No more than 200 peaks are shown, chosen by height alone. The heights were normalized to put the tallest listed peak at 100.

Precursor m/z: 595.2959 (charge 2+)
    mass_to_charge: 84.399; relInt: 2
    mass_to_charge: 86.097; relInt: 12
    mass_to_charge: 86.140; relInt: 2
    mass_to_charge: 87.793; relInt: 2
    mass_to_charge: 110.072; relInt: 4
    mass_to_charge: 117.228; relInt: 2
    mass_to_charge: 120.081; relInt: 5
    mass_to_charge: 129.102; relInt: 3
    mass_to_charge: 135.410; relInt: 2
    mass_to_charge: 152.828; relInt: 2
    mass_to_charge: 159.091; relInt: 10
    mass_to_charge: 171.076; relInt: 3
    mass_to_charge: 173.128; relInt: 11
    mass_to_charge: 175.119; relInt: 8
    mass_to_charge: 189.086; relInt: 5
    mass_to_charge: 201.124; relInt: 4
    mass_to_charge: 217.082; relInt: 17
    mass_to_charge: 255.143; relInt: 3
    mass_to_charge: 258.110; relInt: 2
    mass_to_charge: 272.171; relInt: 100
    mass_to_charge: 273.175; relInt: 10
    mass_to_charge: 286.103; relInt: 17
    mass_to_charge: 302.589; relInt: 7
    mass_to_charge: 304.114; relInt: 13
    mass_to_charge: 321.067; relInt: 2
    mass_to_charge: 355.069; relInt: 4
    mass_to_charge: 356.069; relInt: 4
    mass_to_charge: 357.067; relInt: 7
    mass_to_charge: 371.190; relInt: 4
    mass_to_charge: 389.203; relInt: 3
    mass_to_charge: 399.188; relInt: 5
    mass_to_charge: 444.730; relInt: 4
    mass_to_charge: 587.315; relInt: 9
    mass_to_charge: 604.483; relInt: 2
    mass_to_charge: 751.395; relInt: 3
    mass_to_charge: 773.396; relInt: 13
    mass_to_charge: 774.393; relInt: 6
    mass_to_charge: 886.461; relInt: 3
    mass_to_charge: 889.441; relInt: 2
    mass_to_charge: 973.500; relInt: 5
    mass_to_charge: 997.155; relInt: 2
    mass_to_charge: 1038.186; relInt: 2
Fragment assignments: y1 +R at 175.119; y2 +P at 272.171; y5 +SLD at 587.315; y6 +W at 773.396; y8 +SL at 973.500; b2 +TD at 217.082; b3 +S at 304.114; y2-NH3 at 255.143; b3-H2O at 286.103; b4-H2O at 399.188; a2 at 189.086; internal SL-CO at 173.128; internal SL at 201.124; L/I immonium at 86.097; W immonium at 159.091; y2 isotope at 273.175; y6 isotope at 774.393
Likeliest peptide: TDSLWSLDPR 99%
Modified residues: none | Formula: C52H80N14O18 | Calculated mass: 1188.5775 Da | Error: -0.2 ppm | Share of listed intensity explained: 76% | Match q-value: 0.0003 | Protein: linoleate 8R-lipoxygenase (ASPBRDRAFT_127895, A0A1L9UH05) | Location: 337-346 | Measured neutral mass: 1188.577 Da

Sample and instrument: The origin of the sample is Aspergillus brasiliensis CBS 101740. The sample: strain: CBS 101740; material: conidia; treatment: untreated control; dose: 0 J/cm2. The peptides result from digestion with trypsin. The mass spectrometer used for acquisition was Q Exactive HF.